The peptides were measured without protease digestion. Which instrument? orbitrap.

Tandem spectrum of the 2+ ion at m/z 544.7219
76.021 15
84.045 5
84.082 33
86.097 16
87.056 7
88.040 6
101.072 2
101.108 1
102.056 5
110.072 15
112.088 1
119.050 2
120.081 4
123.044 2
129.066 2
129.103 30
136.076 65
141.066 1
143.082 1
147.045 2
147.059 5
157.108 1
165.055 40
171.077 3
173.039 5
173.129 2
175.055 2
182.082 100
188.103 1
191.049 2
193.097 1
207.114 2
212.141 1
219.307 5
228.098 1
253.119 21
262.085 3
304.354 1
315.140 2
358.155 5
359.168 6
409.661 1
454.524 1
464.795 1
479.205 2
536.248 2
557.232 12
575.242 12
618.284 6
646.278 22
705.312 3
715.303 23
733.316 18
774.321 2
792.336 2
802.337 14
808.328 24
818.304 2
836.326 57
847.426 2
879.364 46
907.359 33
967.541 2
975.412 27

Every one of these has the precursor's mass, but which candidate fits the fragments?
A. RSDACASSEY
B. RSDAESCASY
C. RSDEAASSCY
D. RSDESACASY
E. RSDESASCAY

Answer E: RSDESASCAY. Matches (b and y ions) = 3 for A, 4 for B, 3 for C, 5 for D and 8 for E.

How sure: 99%
Annotation: 84.045 = E-H2O immonium, 88.040 = D immonium, 102.056 = E immonium, 112.088 = R-NH3 immonium, 136.076 = Y immonium, 147.059 = int(CA-CO), 173.039 = int(SC-H2O), 175.055 = int(CA), 182.082 = y1, 191.049 = int(SC), 253.119 = y2, 262.085 = int(ASC), 358.155 = b7-H2O 2+, 359.168 = b3, 409.661 = b8-H2O 2+, 557.232 = b5-H2O, 575.242 = b5, 618.284 = a6, 646.278 = b6, 715.303 = b7-H2O, 733.316 = b7, 808.328 = a8, 818.304 = b8-H2O, 836.326 = b8, 879.364 = a9, 907.359 = b9